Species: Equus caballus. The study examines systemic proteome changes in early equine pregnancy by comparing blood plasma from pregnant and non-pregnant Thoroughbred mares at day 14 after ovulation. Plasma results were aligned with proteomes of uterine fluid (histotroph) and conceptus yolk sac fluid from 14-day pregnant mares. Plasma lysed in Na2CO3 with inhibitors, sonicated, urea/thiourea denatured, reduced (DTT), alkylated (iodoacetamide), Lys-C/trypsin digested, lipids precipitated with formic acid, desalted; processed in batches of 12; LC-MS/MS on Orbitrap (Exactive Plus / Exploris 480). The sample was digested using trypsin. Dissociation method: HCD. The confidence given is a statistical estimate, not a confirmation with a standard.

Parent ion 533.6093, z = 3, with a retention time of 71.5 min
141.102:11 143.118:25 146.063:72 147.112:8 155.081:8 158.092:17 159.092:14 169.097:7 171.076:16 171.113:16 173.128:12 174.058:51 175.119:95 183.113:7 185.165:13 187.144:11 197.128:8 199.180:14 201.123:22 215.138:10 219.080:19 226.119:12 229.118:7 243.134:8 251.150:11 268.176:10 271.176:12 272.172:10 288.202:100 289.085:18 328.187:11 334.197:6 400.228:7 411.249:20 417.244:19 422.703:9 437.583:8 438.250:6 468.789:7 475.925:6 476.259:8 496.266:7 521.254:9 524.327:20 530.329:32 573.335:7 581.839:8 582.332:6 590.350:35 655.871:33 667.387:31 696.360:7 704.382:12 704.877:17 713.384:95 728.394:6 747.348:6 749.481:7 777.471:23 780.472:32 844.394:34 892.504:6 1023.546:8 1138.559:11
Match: (ac)-MDMDKRIHLELR (prob. 0.99)
Modifications: acetylation on the N-terminus
Chemical formula: C67H115N21O20S2
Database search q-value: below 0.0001
Source protein: Acidic leucine-rich nuclear phosphoprotein 32 family member (ANP32A, A0A9L0TNQ3)
Protein positions: 1-12
What each peak is:
a1	146.06
y1-17	158.09
b1	174.06
y1	175.12
int LE-28	215.14
int LE	243.13
int IH	251.15
y2-17	271.18
y2	288.20
b2	289.09
y5^2	334.20
int DKR	400.23
y3	417.24
y10^3	437.58
y7^2	468.79
y11^3	475.93
y11^3 isotope	476.26
y8-17^2	524.33
y4	530.33
y9-17^2	581.84
y9^2	590.35
y10^2	655.87
y5	667.39
y11-18^2	704.38
y11-17^2	704.88
y11^2	713.38
y6	780.47